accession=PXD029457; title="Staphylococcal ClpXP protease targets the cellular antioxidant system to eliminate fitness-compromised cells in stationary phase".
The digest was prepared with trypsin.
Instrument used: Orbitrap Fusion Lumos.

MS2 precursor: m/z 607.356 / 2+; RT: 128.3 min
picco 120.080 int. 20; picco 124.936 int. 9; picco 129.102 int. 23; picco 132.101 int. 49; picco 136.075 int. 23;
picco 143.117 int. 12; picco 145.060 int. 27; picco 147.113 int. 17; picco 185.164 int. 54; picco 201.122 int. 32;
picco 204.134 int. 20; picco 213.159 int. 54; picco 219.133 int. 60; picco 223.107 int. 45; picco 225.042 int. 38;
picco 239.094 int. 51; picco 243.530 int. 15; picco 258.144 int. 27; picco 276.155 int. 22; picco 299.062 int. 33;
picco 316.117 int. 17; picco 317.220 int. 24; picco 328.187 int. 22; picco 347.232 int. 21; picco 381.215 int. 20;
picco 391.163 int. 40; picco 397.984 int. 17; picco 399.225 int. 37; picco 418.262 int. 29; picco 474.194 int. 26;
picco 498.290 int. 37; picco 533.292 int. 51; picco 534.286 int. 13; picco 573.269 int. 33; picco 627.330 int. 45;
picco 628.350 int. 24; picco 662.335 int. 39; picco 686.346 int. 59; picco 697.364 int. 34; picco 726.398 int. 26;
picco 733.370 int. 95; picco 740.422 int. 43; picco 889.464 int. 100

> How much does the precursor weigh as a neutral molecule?
(m/z − 1.00728) × 2 = 1212.697 Da.

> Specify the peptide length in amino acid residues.
It contains 12 residues.

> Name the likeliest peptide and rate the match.
1. LVLDGIEVVGSL 99%

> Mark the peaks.
mz,ion
132.101,y1
185.164,a2
201.122,y2-H2O
213.159,b2
219.133,y2
258.144,y3-H2O
276.155,y3
328.187,internal VLD
399.225,internal LDGI
498.290,b5
740.422,b7

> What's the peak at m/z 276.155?
m/z 276.155 = y3; the last 3 residues (GSL), charge 1+.

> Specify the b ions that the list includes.
b2, b5 and b7.

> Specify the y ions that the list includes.
y1, y2 and y3.

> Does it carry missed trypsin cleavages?
It has none.